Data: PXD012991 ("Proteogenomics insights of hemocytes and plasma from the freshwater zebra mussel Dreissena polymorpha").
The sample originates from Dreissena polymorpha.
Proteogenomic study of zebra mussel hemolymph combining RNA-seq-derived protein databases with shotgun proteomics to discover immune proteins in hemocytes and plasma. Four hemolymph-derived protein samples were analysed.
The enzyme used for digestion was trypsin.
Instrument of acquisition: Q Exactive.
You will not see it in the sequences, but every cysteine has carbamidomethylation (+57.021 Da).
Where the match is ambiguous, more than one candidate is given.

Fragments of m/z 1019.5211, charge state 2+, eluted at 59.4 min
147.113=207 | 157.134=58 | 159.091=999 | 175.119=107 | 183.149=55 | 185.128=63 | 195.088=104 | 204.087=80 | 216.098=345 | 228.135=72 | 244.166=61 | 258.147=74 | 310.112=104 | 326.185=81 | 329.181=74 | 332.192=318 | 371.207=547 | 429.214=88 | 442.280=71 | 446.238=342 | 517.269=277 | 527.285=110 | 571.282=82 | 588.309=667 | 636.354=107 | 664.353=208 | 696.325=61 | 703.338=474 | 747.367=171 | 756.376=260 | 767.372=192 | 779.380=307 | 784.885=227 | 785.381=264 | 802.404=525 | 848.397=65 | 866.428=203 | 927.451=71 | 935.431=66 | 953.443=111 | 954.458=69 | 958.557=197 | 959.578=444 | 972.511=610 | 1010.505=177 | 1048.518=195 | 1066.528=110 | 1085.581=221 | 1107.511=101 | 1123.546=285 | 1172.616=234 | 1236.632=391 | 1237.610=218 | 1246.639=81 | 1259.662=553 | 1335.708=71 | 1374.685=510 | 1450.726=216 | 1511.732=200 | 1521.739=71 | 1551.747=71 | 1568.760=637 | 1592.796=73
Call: LAWVGHDSSIGIVDAANGQK
Probability correct: 99%
Mods: none | Chemical formula: C89H140N26O29 | Bond coverage: 17 of 19 | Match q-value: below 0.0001 | Species: Dreissena polymorpha | Observed mass: 2037.028 Da
Fragment ions: 147.11 y1, 157.13 a2, 159.09 W immonium, 185.13 b2, 195.09 GH internal, 258.15 y2-NH3, 310.11 GHD internal, 332.19 y3, 371.21 b3, 429.21 y4-NH3, 446.24 y4, 517.27 y5, 571.28 y6-NH3, 588.31 y6, 664.35 b6, 703.34 y7, 747.37 y15-H2O^2, 756.38 y15^2, 779.38 b7, 784.89 y16^2, 785.38 y8-NH3, 802.40 y8, 848.40 b8-H2O, 866.43 b8, 927.45 y18^2, 935.43 b9-H2O, 953.44 b9, 954.46 y19-NH3^2, 972.51 y10, 1010.51 p-H2O^2, 1048.52 b10-H2O, 1066.53 b10, 1085.58 y11, 1123.55 b11, 1172.62 y12, 1236.63 b12, 1259.66 y13, 1335.71 b13, 1374.69 y14, 1450.73 b14, 1511.73 y15, 1551.75 y16-NH3, 1568.76 y16, 1592.80 b16